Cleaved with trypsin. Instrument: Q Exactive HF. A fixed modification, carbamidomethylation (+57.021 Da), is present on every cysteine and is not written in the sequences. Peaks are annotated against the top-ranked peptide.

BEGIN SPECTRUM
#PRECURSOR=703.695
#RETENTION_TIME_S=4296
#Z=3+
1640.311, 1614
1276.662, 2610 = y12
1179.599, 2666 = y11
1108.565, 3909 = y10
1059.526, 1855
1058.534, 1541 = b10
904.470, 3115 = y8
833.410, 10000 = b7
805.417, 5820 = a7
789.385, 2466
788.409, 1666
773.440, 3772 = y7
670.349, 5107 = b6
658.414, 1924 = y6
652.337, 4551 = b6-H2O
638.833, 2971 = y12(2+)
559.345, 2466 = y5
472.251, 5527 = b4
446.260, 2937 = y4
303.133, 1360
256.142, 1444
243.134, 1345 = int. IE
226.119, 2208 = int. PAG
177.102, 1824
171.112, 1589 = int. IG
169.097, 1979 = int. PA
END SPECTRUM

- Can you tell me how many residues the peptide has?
  Residues: 19.

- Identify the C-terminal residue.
  Lysine, symbol K.

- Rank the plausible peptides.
  VRTDPTYPAGFMDVIGIEK (0.99)

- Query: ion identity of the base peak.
  At m/z 833.410 the ion is b7, which denotes the first 7 residues (VRTDPTY), charge 1+.

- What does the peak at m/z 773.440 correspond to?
  That peak, m/z 773.440, is y7: the last 7 residues (DVIGIEK), charge 1+.